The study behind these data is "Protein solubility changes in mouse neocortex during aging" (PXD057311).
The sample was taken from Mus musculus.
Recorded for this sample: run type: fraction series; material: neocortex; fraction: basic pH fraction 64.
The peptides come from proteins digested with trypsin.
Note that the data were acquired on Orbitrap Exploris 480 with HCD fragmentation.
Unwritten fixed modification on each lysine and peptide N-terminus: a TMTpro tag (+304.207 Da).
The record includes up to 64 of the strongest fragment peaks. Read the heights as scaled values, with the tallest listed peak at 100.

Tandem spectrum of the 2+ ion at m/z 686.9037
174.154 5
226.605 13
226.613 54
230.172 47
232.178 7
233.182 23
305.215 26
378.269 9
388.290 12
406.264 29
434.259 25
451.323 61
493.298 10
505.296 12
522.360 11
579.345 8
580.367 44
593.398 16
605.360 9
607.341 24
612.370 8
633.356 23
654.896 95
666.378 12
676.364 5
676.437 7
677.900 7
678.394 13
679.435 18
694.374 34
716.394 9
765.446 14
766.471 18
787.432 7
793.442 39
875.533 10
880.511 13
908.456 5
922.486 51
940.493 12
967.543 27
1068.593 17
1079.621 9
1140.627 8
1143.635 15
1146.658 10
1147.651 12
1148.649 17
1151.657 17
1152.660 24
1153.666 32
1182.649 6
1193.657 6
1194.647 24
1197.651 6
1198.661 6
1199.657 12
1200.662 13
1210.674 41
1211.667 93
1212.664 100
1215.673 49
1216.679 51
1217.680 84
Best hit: TSNSVEK (confident)
PTMs: only the fixed ones
Elemental formula: C46[13C]14H103N11[15N]4O20
Calculated mass: 1371.7855 Da
Precursor mass error: +5.4 ppm
Matched intensity: 30%
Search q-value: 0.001
Source protein: Breast carcinoma-amplified sequence 1 homolog (Bcas1, Q80YN3)
Protein's organism: Mus musculus
Measured neutral mass: 1371.793 Da
Residues whose order the peaks leave open: none
Fragment ions: [(305.215, "intact tag"), (378.269, "a1"), (406.264, "b1"), (451.323, "y1"), (493.298, "b2"), (579.345, "a3"), (580.367, "y2"), (607.341, "b3"), (666.378, "a4"), (676.364, "b4-H2O"), (677.900, "p-H2O^2"), (678.394, "p-NH3^2"), (679.435, "y3"), (694.374, "b4"), (765.446, "a5"), (766.471, "y4"), (793.442, "b5"), (880.511, "y5"), (922.486, "b6"), (967.543, "y6")]